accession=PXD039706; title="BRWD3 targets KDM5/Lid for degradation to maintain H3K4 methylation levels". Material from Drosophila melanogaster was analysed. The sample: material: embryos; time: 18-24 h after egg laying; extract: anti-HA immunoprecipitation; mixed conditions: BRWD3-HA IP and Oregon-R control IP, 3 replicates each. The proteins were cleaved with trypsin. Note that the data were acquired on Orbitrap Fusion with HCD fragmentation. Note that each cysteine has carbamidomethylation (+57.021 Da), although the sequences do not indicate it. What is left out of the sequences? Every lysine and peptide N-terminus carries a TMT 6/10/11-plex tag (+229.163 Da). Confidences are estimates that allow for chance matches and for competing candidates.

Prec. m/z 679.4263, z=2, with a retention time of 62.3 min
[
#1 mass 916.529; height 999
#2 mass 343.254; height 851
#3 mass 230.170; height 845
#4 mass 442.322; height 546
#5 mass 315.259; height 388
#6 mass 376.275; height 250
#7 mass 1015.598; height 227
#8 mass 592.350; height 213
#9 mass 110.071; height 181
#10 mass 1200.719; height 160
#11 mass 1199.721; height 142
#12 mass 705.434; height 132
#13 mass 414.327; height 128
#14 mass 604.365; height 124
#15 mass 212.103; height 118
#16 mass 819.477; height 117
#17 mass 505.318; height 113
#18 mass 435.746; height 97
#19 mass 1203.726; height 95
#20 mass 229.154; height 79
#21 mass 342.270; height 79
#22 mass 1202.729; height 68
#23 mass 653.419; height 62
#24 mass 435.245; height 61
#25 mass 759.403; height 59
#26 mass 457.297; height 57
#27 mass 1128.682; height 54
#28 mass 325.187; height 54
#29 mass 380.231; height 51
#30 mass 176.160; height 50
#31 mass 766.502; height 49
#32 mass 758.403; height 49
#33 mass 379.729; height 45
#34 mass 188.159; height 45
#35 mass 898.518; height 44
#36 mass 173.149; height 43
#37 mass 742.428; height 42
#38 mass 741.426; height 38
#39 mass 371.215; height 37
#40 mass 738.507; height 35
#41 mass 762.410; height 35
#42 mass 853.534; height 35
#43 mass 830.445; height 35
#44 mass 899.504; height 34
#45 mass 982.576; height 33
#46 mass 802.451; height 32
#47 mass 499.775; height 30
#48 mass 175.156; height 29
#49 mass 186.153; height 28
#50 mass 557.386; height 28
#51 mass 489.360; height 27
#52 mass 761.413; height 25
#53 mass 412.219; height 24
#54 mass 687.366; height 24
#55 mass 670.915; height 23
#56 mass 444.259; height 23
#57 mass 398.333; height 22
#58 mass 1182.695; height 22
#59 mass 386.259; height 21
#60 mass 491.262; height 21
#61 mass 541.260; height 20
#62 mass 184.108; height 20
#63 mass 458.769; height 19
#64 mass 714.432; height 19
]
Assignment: IVPNLSEK - 0.99
Mods: only the fixed ones; Elemental formula: C56[13C]8H110N12[15N]2O17; Monoisotopic mass: 1356.8382 Da; Intensity explained: 73%; Backbone bonds with an ion: 7 of 7; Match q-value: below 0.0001; Stretches of unproven order: none
Fragment ions: 376.28 is y1, 505.32 is y2, 592.35 is y3, 705.43 is y4, 819.48 is y5, 916.53 is y6, 458.77 is y6^2, 1015.60 is y7, 343.25 is b1, 442.32 is b2, 653.42 is b4, 766.50 is b5, 853.53 is b6, 982.58 is b7, 802.45 is y5-17, 898.52 is y6-18, 899.50 is y6-17, 315.26 is a1, 414.33 is a2, 738.51 is a5, 670.92 is precursor-17^2, 184.11 is PN-28 internal, 212.10 is PN internal, 325.19 is PNL internal, 412.22 is PNLS internal, 541.26 is PNLSE internal, 230.17 is intact tag